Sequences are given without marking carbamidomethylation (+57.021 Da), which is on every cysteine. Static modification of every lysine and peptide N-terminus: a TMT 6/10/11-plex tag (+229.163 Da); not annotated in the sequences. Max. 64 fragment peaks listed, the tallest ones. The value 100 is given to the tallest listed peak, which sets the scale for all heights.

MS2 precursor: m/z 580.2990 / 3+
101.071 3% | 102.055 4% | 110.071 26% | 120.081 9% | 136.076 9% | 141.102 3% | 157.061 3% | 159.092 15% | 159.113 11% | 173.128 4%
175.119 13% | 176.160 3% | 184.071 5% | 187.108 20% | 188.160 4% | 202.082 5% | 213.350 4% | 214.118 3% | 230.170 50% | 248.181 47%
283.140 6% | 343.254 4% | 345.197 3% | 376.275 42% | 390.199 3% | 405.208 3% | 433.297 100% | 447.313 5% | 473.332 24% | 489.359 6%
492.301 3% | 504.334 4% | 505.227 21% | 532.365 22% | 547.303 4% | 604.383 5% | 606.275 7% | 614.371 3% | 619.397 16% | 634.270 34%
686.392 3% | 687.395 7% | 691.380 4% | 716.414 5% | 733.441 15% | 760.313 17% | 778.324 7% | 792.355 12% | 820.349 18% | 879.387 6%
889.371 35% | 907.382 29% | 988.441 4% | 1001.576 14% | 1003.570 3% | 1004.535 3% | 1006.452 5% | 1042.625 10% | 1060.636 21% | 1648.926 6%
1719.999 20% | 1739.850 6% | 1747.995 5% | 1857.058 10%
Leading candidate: CDEWSVNSVGK (very high, 99%)
Modifications: only the fixed ones | Molecular formula: C69[13C]8H121N17[15N]2O24S | Error: -0.6 ppm | Explained intensity: 59% | From protein: Serotransferrin (TF, P02787) | Residues: 374-384
Peaks accounted for: 102.055 (immonium E), 159.092 (immonium W), 159.113 (internal-SV-CO), 184.071 (internal-NS-H2O), 187.108 (internal-SV), 202.082 (internal-NS), 214.118 (internal-VN), 230.170 (whole tag), 376.275 (y1), 390.199 (b1), 433.297 (y2), 505.227 (b2), 532.365 (y3), 606.275 (a3), 619.397 (y4), 634.270 (b3), 716.414 (y5-NH3), 733.441 (y5), 792.355 (a4), 820.349 (b4), 879.387 (a5), 889.371 (b5-H2O), 907.382 (b5), 988.441 (b6-H2O), 1006.452 (b6)

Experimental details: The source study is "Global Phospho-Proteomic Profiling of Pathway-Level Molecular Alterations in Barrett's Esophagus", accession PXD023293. The sample material stems from Homo sapiens. Sample conditions: material: esophageal biopsy; multiplexed: Barrett's esophagus, paired adjacent normal and non-Barrett's control biopsies. Digestion of the proteins employed trypsin. Instrument of acquisition: Q Exactive HF-X. The software merged each recognised isotope cluster into one peak at charge 1.